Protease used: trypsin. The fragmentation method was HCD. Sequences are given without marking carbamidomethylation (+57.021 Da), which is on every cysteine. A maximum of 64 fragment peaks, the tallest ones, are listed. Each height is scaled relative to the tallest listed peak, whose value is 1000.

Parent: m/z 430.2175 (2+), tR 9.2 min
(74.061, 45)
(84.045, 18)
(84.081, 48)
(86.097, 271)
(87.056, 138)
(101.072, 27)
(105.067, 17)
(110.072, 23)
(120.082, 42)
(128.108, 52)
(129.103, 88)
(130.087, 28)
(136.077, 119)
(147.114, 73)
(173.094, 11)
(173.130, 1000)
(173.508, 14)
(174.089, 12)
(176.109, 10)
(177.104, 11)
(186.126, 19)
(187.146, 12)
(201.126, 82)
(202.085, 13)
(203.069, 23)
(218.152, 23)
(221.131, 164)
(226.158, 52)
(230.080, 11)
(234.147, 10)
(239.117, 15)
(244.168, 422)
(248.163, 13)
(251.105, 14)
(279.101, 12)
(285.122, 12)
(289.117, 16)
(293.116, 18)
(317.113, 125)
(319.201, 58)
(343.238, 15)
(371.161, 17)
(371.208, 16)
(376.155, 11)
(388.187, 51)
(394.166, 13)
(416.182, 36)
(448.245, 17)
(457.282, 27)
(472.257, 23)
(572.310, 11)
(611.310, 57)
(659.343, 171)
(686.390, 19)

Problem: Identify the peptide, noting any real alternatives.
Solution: TFYETAK, 0.98

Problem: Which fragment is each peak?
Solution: y1 = 147.11, y2 = 218.15, y3 = 319.20, y4 = 448.25, y5 = 611.31, y1-H2O = 129.10, y1-NH3 = 130.09, y2-NH3 = 201.13, a1 = 74.06, a2 = 221.13, E-H2O immonium = 84.05, K-NH3 immonium = 84.08, F immonium = 120.08, Y immonium = 136.08

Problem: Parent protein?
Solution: Flavoprotein-like protein YCP4 (YCP4, P25349), residues 192 to 198.

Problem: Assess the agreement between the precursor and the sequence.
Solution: A theoretical m/z of 430.2134 puts the error at +9.4 ppm.

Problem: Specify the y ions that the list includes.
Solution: y1, y2, y3, y4 and y5.

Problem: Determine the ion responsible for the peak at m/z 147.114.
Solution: The annotation at m/z 147.114 is y1, which stands for the last residue (K), charge 1+.